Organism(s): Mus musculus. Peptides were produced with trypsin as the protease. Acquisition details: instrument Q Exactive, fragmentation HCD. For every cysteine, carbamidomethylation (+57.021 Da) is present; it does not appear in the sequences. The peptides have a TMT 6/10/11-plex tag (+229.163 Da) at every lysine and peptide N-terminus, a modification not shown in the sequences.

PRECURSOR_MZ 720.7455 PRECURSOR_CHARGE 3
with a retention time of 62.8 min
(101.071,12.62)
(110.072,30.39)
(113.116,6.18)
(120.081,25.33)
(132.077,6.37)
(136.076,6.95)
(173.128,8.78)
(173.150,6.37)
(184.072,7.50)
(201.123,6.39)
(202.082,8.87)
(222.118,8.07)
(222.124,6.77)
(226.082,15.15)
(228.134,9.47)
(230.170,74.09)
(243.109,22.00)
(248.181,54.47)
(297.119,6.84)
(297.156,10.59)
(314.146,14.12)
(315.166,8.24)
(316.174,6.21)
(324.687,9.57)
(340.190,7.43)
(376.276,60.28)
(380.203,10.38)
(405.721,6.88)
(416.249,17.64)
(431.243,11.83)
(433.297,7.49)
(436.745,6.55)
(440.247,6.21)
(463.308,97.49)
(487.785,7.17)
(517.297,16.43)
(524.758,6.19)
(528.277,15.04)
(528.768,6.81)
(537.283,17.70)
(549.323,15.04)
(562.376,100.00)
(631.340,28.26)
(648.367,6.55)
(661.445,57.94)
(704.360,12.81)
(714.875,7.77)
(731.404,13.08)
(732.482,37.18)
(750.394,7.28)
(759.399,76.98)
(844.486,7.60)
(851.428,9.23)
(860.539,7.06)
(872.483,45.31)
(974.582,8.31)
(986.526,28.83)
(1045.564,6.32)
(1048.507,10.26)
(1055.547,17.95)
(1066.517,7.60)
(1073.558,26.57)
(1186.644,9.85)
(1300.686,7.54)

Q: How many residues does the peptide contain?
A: Peptide length = 15 residues.

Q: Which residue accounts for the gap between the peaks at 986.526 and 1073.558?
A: The two peaks differ by 87.032; this matches serine (S), residue mass 87.032.

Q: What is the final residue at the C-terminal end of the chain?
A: Lysine, K.

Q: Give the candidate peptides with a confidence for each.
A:
#1 WTNQLNSLNQAVVSK (99%)

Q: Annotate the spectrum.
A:
376.276,y_1+
463.308,y_2+
562.376,y_3+
661.445,y_4+
732.482,y_5+
860.539,y_6+
974.582,y_7+
416.249,b_1+
517.297,b_2+
631.340,b_3+
759.399,b_4+
872.483,b_5+
986.526,b_6+
1073.558,b_7+
1186.644,b_8+
1300.686,b_9+
1055.547,b_7-H2O+
731.404,a_4+
844.486,a_5+
1045.564,a_7+
173.128,int SL-CO
184.072,int NS-H2O
201.123,int SL
202.082,int NS
228.134,int LN
243.109,int NQ
297.156,int LNS-H2O
314.146,int NQA
315.166,int LNS
101.071,immonium Q
230.170,whole tag

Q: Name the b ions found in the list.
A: b1, b2, b3, b4, b5, b6, b7, b8 and b9.

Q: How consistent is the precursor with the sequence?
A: Theoretical m/z = 720.7441, thus error = +2.0 ppm.

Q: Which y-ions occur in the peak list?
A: y1, y2, y3, y4, y5, y6 and y7.

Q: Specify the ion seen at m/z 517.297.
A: Ion b_2+ is the peak at m/z 517.297: the first 2 residues (WT), charge 1+.